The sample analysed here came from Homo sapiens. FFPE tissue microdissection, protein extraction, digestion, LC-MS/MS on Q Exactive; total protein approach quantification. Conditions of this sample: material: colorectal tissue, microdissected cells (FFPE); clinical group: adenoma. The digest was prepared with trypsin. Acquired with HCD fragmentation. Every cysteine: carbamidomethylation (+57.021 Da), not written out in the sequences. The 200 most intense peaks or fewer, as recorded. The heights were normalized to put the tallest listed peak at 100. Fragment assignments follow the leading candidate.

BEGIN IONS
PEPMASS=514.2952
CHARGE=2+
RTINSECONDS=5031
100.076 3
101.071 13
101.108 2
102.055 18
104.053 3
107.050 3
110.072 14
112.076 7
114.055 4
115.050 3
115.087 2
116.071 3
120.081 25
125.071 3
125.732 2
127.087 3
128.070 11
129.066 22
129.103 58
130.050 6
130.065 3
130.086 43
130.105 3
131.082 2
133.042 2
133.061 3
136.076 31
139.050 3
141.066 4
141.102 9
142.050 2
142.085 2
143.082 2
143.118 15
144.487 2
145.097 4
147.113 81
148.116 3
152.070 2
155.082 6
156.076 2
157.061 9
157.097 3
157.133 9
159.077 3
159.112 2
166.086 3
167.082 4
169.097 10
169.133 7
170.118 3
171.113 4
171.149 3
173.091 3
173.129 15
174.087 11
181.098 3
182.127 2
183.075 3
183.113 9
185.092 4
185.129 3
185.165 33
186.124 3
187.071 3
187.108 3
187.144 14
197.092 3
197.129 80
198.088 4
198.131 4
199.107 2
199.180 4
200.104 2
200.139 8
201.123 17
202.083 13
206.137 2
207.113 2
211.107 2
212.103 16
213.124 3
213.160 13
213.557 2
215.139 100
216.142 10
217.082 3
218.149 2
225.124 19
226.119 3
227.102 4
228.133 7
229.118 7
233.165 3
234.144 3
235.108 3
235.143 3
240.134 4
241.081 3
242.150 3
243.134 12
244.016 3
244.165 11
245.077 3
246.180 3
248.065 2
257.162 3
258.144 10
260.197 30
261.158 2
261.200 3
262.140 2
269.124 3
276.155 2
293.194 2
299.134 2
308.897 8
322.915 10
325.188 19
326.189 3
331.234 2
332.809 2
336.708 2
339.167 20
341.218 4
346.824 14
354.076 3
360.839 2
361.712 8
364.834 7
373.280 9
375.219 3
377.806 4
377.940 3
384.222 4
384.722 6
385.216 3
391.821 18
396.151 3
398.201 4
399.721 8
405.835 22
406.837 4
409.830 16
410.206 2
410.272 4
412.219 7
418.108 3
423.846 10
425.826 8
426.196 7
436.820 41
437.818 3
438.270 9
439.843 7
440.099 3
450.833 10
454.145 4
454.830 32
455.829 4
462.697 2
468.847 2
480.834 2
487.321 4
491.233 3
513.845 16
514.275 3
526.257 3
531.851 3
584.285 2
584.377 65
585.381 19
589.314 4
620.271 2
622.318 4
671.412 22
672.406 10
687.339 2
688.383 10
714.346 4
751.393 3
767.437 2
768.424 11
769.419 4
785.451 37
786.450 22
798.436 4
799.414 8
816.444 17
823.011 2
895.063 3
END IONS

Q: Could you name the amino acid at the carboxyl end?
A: That is lysine (K).

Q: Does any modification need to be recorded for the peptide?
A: No modification to report.

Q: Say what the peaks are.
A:
y1 +K: 147.11
y2 +L: 260.20
y3 +L: 373.28
y4 +N: 487.32
y4^2+: 244.17
y5 +P: 584.38
y6 +S: 671.41
y7 +N: 785.45
b2 +EI: 243.13
y1-H2O: 129.10
y1-NH3: 130.09
y7-H2O: 767.44
y7-NH3: 768.42
y7-H2O^2+: 384.22
b2-H2O: 225.12
b3-H2O: 339.17
b4-H2O: 426.20
a1: 102.06
a2: 215.14
internal NSP: 299.13
internal PNL: 325.19
internal NLL: 341.22
internal INSP: 412.22
internal PNLL: 438.27
imm. K: 101.11
y1 13C: 148.12
a2 13C: 216.14
y2 13C: 261.20
internal PNL 13C: 326.19
y5 13C: 585.38
y7 13C: 786.45

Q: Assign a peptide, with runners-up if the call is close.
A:
* EINSPNLLK (99%)

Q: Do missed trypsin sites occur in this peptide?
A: None.

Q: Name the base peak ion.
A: At m/z 215.139: a2, corresponding to the first 2 residues (EI), charge 1+, minus CO.

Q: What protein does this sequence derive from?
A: Son of sevenless homolog 1 (SOS1, Q07889), residues 815 to 823 (other genes whose proteins hold it: 1).